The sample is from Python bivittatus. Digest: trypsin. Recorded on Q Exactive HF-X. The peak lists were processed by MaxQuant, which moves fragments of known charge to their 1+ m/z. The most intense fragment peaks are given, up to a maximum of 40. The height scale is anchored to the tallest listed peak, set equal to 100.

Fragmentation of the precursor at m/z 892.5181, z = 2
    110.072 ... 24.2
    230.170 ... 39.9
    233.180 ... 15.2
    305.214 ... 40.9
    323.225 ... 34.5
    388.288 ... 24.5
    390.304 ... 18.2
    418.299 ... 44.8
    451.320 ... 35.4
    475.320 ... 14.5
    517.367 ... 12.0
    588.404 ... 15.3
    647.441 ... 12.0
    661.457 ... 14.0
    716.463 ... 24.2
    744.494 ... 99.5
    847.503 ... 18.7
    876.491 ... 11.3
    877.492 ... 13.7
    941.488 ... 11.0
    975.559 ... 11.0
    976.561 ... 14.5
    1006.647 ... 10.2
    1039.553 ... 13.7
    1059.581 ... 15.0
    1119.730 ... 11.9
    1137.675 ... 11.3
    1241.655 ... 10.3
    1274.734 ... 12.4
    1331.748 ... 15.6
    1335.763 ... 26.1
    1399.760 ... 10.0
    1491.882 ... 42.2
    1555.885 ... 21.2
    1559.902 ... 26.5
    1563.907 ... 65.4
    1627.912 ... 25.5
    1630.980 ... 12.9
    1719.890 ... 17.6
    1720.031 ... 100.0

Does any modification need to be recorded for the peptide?
Yes, it is modified: a TMTpro tag on the N-terminus, oxidation on M6 and a TMTpro tag on K8.

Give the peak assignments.
305.214,tag ion
390.304,a1
418.299,b1
475.320,b2
588.404,b3
661.457,y3
716.463,b4
847.503,b5
1059.581,b7-CH4SO
1491.882,b8-CH4SO
1555.885,b8

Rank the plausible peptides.
  (tmtpro)-LGLQMM(ox)EK(tmtpro)PL (high, 98%)

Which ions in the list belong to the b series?
b1, b2, b3, b4, b5 and b8.

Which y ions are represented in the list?
y3.